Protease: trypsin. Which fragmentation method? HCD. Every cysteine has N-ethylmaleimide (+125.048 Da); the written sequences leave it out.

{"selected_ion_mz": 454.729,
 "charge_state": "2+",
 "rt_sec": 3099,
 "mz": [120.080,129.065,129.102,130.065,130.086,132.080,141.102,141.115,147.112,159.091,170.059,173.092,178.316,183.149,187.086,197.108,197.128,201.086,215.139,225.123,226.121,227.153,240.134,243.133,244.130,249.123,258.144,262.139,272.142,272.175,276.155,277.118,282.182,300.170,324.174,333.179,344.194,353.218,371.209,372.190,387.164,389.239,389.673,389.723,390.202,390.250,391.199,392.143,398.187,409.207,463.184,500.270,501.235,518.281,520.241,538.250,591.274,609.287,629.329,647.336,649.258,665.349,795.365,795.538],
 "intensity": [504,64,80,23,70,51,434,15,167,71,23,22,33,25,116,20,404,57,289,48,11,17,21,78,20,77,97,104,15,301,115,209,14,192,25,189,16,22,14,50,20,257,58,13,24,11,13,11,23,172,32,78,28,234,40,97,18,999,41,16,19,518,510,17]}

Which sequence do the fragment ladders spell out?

The precursor has m/z 454.729 and charge 2+, which gives a neutral mass of 907.443 Da.

In the y series, reading runs from the C-terminus and begins at water plus a proton (19.018):
y1 147.112: +128.094 = K
y2 262.139: +115.027 = D
y3 409.207: +147.068 = F
y4 538.250: +129.043 = E
y5 609.287: +71.037 = A
y6 795.365: +186.078 = W
Last y ion to whole peptide (MH+): 113.09 = L/I

b ions read from the N-terminal end; the starting point is a proton (1.007):
b2 300.170: +299.163 = a mass that would fit L/I + W
b3 371.209: +71.039 = A

The match is LWAEFDK (calculated mass 907.444 Da). The masses do not tell L from I, so that choice is not read from the ladders.

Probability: 99%
Fragment assignments: 120.080 = Imm-F | 129.102 = y1-18 | 130.086 = y1-17 | 147.112 = y1 | 159.091 = Imm-W | 173.092 = internal AE-28 | 201.086 = internal AE | 244.130 = y2-18 | 249.123 = internal EF-28 | 262.139 = y2 | 272.175 = a2 | 277.118 = internal EF | 300.170 = b2 | 371.209 = b3 | 387.164 = internal WAE | 389.673 = y6-17^2 | 391.199 = y3-18 | 392.143 = internal EFD | 398.187 = y6^2 | 409.207 = y3 | 463.184 = internal AEFD | 520.241 = y4-18 | 538.250 = y4 | 591.274 = y5-18 | 609.287 = y5 | 795.365 = y6
Looks chimeric with: EIFELEK/2 at m/z 454.24, with 243.133 = b2 | 276.155 = y2 | 389.239 = y3 | 390.202 = b3 | 518.281 = y4 | 665.349 = y5